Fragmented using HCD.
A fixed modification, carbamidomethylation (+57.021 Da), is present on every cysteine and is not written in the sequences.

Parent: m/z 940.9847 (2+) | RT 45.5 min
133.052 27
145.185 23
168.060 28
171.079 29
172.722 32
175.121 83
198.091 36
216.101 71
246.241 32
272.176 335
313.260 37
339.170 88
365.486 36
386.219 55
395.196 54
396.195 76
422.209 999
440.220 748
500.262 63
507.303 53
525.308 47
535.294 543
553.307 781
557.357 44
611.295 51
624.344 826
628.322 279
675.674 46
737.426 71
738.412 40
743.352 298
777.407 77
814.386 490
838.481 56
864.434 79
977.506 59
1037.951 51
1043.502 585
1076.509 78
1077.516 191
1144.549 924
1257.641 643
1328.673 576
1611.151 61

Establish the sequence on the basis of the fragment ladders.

Taking the precursor at m/z 940.9847 with its charge of 2+, we get a neutral mass of 1879.955 Da.

y-ion ladder, read starting at the C-terminus, from H2O plus a proton (19.018):
y1 175.121: +156.103 = R
y2 272.176: +97.055 = P
y3 386.219: +114.043 = N
y4 500.262: +114.043 = N
y5 628.322: +128.060 = Q
y6 743.352: +115.030 = D
y7 814.386: +71.034 = A
y9 1043.502: +229.116 = a gap that may be Q + T (this step gives no order)
y10 1144.549: +101.047 = T
y11 1257.641: +113.092 = L/I
y12 1328.673: +71.032 = A
How far from the last y ion to MH+? 552.29 = residues not identified by this step

b-ion ladder, read starting at the N-terminus, from a single proton (1.007):
b(n) 339.170: +338.163 = residues not identified by this step
b(n) 440.220: +101.050 = T
b(n) 553.307: +113.087 = L/I
b(n) 624.344: +71.037 = A
b(n) 737.426: +113.082 = L/I
b(n) 838.481: +101.055 = T

These singly charged ions give only part of the sequence: <gap 338.163>TLALT<gap 229.116>ADQNNPR. Each L may be isoleucine.

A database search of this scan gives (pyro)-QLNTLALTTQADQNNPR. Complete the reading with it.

338.163 = (pyro)-QLN (calculated 338.159)
229.116 = TQ (calculated 229.106)
Its calculated mass is 1879.939 Da, and the precursor gives 1879.955.

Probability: 99%
Fragment annotation:
175.12 → y1 +R
272.18 → y2 +P
386.22 → y3 +N
500.26 → y4 +N
628.32 → y5 +Q
743.35 → y6 +D
814.39 → y7 +A
1043.50 → y9 +TQ
1144.55 → y10 +T
1257.64 → y11 +L
1328.67 → y12 +A
339.17 → b3 +(pyro)-QLN
440.22 → b4 +T
553.31 → b5 +L
624.34 → b6 +A
737.43 → b7 +L
838.48 → b8 +T
611.30 → y5-NH3
422.21 → b4-H2O
535.29 → b5-H2O
525.31 → a5
198.09 → int. NT-H2O
216.10 → int. NT